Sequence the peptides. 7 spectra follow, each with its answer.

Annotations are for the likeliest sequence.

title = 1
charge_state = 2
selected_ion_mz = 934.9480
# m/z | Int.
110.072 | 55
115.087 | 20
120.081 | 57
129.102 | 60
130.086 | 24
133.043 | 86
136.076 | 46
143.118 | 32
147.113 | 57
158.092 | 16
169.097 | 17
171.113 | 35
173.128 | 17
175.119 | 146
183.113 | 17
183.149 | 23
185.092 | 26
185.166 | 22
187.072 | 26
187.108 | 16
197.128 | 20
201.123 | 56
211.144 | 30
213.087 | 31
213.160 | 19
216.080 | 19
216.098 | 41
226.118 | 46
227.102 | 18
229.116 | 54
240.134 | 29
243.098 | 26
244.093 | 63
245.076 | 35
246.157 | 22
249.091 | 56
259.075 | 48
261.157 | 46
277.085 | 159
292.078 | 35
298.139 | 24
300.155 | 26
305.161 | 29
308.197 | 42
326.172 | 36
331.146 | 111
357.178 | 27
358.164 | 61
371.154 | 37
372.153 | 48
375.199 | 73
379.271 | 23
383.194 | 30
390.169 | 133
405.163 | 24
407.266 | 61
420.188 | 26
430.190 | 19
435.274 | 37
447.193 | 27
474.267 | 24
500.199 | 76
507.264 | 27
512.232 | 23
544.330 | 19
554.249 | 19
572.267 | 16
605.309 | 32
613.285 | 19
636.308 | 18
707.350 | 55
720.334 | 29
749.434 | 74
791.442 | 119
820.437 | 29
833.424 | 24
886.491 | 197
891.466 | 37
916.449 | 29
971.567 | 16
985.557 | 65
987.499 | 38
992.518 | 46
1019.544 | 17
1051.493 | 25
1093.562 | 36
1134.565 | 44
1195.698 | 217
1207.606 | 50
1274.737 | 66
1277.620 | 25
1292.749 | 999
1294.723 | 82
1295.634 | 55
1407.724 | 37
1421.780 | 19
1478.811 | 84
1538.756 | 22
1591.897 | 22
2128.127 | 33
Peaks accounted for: y1 = 147.113, y2 = 261.157, y3 = 375.199, y4 = 474.267, y5 = 605.309, y6 = 720.334, y7 = 833.424, y9 = 1051.493, b2 = 187.108, b4 = 430.190, y1-H2O = 129.102, y1-NH3 = 130.086, y9-CH4SO = 987.499, y10-CH4SO = 1134.565, b2-H2O = 169.097, b3-NH3 = 298.139, Imm-F = 120.081
Interpretation: VSQDQLFAM[Oxidation]IDMVNNK
Confidence: 0.90

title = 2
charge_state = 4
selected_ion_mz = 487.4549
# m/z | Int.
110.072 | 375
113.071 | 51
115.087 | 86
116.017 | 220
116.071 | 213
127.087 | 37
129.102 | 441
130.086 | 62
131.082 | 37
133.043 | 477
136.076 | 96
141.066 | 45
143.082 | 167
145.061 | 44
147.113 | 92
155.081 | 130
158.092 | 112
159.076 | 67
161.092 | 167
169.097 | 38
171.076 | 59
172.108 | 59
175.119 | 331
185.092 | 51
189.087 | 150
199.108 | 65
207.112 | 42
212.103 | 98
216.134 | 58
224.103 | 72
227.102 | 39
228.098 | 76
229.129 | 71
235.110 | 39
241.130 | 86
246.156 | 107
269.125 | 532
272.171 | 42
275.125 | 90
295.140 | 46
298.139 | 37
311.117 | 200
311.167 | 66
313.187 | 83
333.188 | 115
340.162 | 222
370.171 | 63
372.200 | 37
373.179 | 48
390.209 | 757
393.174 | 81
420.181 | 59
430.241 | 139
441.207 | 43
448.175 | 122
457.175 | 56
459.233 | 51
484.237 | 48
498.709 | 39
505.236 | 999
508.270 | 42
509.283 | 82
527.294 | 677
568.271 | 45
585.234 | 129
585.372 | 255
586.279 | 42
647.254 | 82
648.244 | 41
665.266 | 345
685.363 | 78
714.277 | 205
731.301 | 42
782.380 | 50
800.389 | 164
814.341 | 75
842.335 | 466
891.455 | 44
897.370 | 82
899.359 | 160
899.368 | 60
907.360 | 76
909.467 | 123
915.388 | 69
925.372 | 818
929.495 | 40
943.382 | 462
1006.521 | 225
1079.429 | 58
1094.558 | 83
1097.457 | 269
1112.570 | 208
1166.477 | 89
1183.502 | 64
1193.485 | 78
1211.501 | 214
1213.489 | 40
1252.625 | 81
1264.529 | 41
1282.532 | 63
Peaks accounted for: y1 = 175.119, y4 = 505.236, y5 = 665.266, y7 = 943.382, b12 = 1282.532, y1-NH3 = 158.092, y5-H2O = 647.254, y5-NH3 = 648.244, y7-H2O = 925.372, b12-H2O = 1264.529, Imm-C(cam) = 133.043
Interpretation: AC[Carbamidomethyl]WGGSLANSMFC[Carbamidomethyl]ENSR
Confidence: 0.90

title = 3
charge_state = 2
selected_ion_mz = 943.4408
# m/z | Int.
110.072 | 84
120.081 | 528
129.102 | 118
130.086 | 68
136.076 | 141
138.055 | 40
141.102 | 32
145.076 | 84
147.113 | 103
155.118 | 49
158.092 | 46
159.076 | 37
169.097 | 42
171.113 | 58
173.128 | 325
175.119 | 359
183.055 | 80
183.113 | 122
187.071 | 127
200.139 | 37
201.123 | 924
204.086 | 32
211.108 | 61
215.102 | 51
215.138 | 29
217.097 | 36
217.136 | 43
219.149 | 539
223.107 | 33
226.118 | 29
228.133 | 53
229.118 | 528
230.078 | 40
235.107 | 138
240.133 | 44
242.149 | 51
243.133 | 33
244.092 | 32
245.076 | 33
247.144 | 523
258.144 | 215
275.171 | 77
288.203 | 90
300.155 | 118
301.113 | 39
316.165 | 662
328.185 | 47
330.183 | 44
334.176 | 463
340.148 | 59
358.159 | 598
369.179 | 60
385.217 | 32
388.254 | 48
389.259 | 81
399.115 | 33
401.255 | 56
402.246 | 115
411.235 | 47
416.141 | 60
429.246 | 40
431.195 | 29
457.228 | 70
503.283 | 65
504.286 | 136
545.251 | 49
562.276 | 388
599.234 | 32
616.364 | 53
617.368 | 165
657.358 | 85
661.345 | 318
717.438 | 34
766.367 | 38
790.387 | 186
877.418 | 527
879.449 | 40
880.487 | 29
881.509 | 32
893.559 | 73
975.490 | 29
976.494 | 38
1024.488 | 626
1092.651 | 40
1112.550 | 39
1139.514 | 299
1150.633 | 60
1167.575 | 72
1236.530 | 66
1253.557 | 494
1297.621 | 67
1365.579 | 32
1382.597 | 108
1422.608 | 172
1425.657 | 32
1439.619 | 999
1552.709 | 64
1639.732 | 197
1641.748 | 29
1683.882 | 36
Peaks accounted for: y1 = 175.119, y2 = 288.203, y3 = 402.246, y4 = 562.276, y5 = 661.345, y6 = 790.387, y7 = 877.418, y8 = 1024.488, y9 = 1139.514, y10 = 1253.557, y11 = 1382.597, y12 = 1439.619, y13 = 1552.709, y14 = 1639.732, b2 = 247.144, b3 = 334.176, b5 = 504.286, y1-NH3 = 158.092, y3-NH3 = 385.217, y4-NH3 = 545.251, y10-NH3 = 1236.530, y11-NH3 = 1365.579, b3-H2O = 316.165, b4-H2O = 429.246, a2 = 219.149, int. GE-CO = 159.076, int. IG = 171.113, int. SI-CO = 173.128, int. SI-H2O = 183.113, int. GE = 187.071, int. NL-CO = 200.139, int. SI = 201.123, int. EV-H2O = 211.108, int. FS-H2O = 217.097, int. NL = 228.133, int. EV = 229.118, int. ND = 230.078, int. FS = 235.107, int. SIG-H2O = 240.133, int. EN = 244.092, int. SIG = 258.144, int. IGE = 300.155, int. GEN = 301.113, int. GEND = 416.141, Imm-F = 120.081
Interpretation: VFSIGENDFSEVC[Carbamidomethyl]NLR
Confidence: 0.99

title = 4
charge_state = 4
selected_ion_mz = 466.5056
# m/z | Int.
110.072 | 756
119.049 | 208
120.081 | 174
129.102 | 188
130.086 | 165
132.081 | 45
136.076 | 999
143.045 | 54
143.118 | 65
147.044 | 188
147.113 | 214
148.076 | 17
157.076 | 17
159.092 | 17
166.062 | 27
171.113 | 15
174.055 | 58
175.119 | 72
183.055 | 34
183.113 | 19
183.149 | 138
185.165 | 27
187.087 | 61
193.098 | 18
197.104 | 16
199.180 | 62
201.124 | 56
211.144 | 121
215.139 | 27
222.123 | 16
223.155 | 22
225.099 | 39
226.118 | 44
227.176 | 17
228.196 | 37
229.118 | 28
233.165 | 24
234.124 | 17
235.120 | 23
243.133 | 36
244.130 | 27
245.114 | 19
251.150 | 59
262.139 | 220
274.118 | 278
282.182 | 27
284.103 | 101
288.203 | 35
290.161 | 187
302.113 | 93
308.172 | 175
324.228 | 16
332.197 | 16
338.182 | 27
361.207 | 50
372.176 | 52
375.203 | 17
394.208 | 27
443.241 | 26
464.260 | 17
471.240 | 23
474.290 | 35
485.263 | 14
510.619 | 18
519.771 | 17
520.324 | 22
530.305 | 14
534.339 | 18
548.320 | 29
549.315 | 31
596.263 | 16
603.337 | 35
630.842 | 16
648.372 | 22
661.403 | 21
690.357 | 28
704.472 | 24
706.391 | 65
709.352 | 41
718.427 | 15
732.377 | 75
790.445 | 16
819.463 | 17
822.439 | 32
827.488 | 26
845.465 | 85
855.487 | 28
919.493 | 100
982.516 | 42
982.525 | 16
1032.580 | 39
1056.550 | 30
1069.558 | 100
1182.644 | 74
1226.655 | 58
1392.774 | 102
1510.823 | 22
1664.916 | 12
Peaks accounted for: y1 = 147.113, y2 = 262.139, y3 = 361.207, y4 = 474.290, y5 = 603.337, y6 = 732.377, y7 = 845.465, y8 = 982.525, y9 = 1069.558, y10 = 1182.644, y11++ = 648.372, y12 = 1392.774, y13+++ = 510.619, y14+++ = 548.320, b4 = 471.240, b11++ = 630.842, y1-H2O = 129.102, y1-NH3 = 130.086, y2-H2O = 244.130, y2-NH3 = 245.114, a2 = 193.098, a4 = 443.241, int. GL-CO = 143.118, int. GL = 171.113, int. IS-H2O = 183.113, int. PL-CO = 183.149, int. SH-CO = 197.104, int. LI-CO = 199.180, int. IS = 201.124, int. PL = 211.144, int. LE-CO = 215.139, int. LH-CO = 223.155, int. SH = 225.099, int. LI = 227.176, int. HP = 235.120, int. LE = 243.133, int. LH = 251.150, int. GLH = 308.172, int. PLI = 324.228, int. ISH = 338.182, int. LEE = 372.176, int. LEEL = 485.263, int. PLISHL = 661.403, Imm-H = 110.072, Imm-Y = 136.076
Interpretation: YGLHPLISHLEELVDK
Confidence: 0.99

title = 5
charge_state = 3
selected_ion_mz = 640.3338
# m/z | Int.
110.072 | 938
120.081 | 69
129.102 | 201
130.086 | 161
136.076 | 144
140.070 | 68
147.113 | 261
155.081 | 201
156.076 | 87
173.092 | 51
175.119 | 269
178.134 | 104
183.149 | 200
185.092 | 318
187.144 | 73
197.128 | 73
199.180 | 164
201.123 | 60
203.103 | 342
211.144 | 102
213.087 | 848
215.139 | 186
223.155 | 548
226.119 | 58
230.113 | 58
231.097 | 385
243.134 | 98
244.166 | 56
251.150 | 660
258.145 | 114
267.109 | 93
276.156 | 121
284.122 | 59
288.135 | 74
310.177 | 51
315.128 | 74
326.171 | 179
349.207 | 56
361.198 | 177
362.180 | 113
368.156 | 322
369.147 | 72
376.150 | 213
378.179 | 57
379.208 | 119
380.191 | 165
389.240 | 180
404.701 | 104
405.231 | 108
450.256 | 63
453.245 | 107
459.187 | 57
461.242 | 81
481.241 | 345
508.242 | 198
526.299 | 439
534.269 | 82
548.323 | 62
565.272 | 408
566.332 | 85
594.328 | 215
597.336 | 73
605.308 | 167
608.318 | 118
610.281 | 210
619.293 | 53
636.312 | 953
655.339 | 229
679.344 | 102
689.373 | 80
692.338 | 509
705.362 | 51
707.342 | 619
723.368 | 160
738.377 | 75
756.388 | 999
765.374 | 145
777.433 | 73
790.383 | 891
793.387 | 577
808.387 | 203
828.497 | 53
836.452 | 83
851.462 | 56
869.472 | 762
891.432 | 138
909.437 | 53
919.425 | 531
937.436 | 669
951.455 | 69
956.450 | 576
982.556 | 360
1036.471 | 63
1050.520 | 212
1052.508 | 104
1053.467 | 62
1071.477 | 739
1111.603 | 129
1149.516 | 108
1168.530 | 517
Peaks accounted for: y1 = 147.113, y2 = 276.156, y3 = 389.240, y4 = 526.299, y5 = 655.339, y6 = 756.388, y7 = 869.472, y8 = 982.556, y9 = 1111.603, b2 = 251.150, b3 = 379.208, b5 = 565.272, b6 = 636.312, b7 = 707.342, b8 = 808.387, b8++ = 404.701, b9 = 937.436, b10 = 1050.520, y1-H2O = 129.102, y1-NH3 = 130.086, y2-H2O = 258.145, y6-H2O = 738.377, y7-H2O = 851.462, b3-H2O = 361.198, b3-NH3 = 362.180, b8-H2O = 790.383, b9-H2O = 919.425, a2 = 223.155, a6 = 608.318, a9 = 909.437, int. AT-H2O = 155.081, int. AT = 173.092, int. IT-CO = 187.144, int. IT-H2O = 197.128, int. TE-CO = 203.103, int. TE-H2O = 213.087, int. IT = 215.139, int. TE = 231.097, int. EL = 243.134, int. EH = 267.109, int. QEG = 315.128, int. TEH = 368.156, int. EHL = 380.191, int. ITEH = 481.241, Imm-H = 110.072
Interpretation: HIQEGAATELITEHLEK
Confidence: 0.99

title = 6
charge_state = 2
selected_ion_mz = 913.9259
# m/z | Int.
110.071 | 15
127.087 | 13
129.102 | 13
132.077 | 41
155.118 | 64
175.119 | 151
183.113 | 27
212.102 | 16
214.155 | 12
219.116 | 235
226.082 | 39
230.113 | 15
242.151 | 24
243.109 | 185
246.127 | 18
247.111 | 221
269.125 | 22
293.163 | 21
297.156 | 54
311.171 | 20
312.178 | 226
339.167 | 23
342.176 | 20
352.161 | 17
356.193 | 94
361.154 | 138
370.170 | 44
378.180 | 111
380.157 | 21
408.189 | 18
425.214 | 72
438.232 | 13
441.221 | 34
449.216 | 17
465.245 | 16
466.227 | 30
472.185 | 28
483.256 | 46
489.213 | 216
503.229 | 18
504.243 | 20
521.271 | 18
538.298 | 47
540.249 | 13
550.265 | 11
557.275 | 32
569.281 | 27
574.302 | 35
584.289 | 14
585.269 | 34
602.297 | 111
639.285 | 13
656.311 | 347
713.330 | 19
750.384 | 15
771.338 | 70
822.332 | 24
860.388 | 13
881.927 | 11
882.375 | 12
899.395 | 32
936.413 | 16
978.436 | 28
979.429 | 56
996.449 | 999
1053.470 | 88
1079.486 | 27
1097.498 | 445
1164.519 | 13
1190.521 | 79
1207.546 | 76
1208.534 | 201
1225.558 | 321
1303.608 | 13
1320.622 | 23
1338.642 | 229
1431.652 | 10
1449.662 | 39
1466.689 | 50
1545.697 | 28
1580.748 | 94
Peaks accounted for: y1 = 175.119, y2 = 312.178, y3 = 441.221, y4 = 569.281, y5 = 656.311, y6 = 771.338, y7 = 899.395, y8 = 996.449, y9 = 1097.498, y10 = 1225.558, y11 = 1338.642, y12 = 1466.689, y13 = 1580.748, b2 = 247.111, b3 = 361.154, b4 = 489.213, b5 = 602.297, y5-NH3 = 639.285, y7-NH3 = 882.375, y8-H2O = 978.436, y8-NH3 = 979.429, y9-H2O = 1079.486, y9-H2O++ = 540.249, y10-H2O = 1207.546, y10-NH3 = 1208.534, y11-H2O = 1320.622, y12-NH3 = 1449.662, b2-CH4SO = 183.113, b3-CH4SO = 297.156, b4-CH4SO = 425.214, b4-NH3 = 472.185, b5-CH4SO = 538.298, b5-H2O = 584.289, b5-NH3 = 585.269, b6-NH3 = 713.330, a2 = 219.116, a5 = 574.302, precursor-CH4SO++ = 881.927, int. QT-H2O = 212.102, int. QL-CO = 214.155, int. QT = 230.113, int. QL = 242.151, int. NQ = 243.109, int. VNQ = 342.176, int. NQL = 356.193, Imm-H = 110.071
Interpretation: M[Oxidation]VNQLQTPQDSQEHR
Confidence: 0.99

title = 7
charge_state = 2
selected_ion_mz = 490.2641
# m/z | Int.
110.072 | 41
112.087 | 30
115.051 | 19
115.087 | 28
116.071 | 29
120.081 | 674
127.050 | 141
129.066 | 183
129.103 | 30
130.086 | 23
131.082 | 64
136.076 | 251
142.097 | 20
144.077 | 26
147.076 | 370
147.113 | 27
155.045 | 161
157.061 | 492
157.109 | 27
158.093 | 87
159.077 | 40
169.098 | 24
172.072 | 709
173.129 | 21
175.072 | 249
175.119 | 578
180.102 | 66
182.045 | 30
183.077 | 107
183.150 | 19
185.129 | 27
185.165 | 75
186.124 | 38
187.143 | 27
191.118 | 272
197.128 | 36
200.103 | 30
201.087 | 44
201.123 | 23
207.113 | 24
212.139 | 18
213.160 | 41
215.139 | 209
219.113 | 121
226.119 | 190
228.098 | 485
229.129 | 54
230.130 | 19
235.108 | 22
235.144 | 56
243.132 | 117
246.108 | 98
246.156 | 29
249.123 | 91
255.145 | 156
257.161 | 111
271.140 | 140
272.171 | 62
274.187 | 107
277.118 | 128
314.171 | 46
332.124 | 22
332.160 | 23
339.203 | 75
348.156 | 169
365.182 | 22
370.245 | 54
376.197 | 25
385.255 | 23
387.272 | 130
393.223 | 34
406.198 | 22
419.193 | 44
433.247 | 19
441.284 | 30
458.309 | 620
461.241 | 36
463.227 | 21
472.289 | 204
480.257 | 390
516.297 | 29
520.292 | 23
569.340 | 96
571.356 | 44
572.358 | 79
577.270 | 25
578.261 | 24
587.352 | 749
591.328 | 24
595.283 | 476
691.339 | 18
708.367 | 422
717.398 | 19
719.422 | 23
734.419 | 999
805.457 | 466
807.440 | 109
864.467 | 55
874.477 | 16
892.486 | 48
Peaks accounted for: y1 = 175.119, y2 = 274.187, y3 = 387.272, y4 = 458.309, y5 = 587.352, y6 = 734.419, y7 = 805.457, y8 = 892.486, b2 = 175.072, b3 = 246.108, y1-H2O = 157.109, y1-NH3 = 158.093, y2-NH3 = 257.161, y3-NH3 = 370.245, y4-NH3 = 441.284, y5-H2O = 569.340, y6-NH3 = 717.398, y8-H2O = 874.477, b2-H2O = 157.061, b3-H2O = 228.098, a2 = 147.076, int. SA-CO = 131.082, int. SA = 159.077, int. EA-H2O = 183.077, int. AL = 185.129, int. LV-CO = 185.165, int. AF-CO = 191.118, int. EA = 201.087, int. LV = 213.160, int. AF = 219.113, int. FE-CO = 249.123, int. FE = 277.118, int. EAL = 314.171, int. AFE = 348.156, int. AFEA = 419.193, int. FEAL = 461.241, Imm-R-NH3 = 112.087, Imm-F = 120.081
Interpretation: SSAFEALVR
Confidence: 0.99

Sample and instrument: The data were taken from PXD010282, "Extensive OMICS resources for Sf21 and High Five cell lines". The study covers Spodoptera frugiperda and Trichoplusia ni. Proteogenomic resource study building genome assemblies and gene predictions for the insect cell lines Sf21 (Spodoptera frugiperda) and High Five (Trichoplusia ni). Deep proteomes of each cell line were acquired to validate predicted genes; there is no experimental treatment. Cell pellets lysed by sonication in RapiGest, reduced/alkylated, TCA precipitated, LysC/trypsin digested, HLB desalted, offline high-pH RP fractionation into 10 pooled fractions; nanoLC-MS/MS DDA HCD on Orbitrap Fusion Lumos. enzyme=trypsin. The software merged each recognised isotope cluster into one peak at charge 1.